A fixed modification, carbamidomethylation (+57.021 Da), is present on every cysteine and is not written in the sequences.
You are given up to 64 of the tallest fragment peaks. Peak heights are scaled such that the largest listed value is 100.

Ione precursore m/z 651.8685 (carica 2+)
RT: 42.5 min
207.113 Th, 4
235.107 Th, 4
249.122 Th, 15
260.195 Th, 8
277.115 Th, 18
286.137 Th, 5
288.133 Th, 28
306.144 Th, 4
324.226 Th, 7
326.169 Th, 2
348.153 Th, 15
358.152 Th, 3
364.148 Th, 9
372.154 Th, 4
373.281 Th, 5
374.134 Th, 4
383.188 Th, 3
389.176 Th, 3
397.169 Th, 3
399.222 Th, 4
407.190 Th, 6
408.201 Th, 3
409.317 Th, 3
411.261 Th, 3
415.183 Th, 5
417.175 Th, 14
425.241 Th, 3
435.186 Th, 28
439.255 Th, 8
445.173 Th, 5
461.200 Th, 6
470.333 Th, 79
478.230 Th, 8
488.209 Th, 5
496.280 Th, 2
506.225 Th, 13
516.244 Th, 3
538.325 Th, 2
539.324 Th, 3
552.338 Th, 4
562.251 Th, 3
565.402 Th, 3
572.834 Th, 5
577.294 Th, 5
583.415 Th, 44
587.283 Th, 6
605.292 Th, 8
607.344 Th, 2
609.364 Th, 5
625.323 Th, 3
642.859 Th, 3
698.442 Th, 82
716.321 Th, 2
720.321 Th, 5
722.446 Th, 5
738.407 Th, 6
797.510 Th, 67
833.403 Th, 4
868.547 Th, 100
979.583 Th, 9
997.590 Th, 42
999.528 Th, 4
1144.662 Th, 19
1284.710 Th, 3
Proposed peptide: ASFEAVDLPLIK 0.99
PTMs: none | Formula: C61H99N13O18 | Calculated mass: 1301.7231 Da | Precursor error: -0.5 ppm | Share of listed intensity explained: 88% | Bond coverage: 9 of 11 | Species: Caulobacter vibrioides
What each peak is: 207.113 (int. SF-CO) | 235.107 (int. SF) | 249.122 (int. FE-CO) | 260.195 (y2) | 277.115 (int. FE) | 286.137 (int. AVD) | 288.133 (b3-H2O) | 306.144 (b3) | 324.226 (int. LPL) | 326.169 (int. DLP) | 348.153 (int. FEA) | 364.148 (int. SFE) | 373.281 (y3) | 399.222 (int. AVDL) | 407.190 (a4) | 415.183 (int. EAVD) | 417.175 (b4-H2O) | 425.241 (int. VDLP) | 435.186 (b4) | 439.255 (int. DLPL) | 470.333 (y4) | 478.230 (a5) | 488.209 (b5-H2O) | 506.225 (b5) | 572.834 (y10²⁺) | 577.294 (a6) | 583.415 (y5) | 587.283 (b6-H2O) | 605.292 (b6) | 607.344 (y11-H2O²⁺) | 642.859 (precursor-H2O²⁺) | 698.442 (y6) | 720.321 (b7) | 797.510 (y7) | 833.403 (b8) | 868.547 (y8) | 979.583 (y9-H2O) | 997.590 (y9) | 1144.662 (y10)

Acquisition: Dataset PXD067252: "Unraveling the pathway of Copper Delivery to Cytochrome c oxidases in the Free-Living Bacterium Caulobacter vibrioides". Sample species: Caulobacter vibrioides NA1000. Sample conditions: strain: NA1000; material: whole cells. Digested with trypsin. These spectra were measured on timsTOF Pro.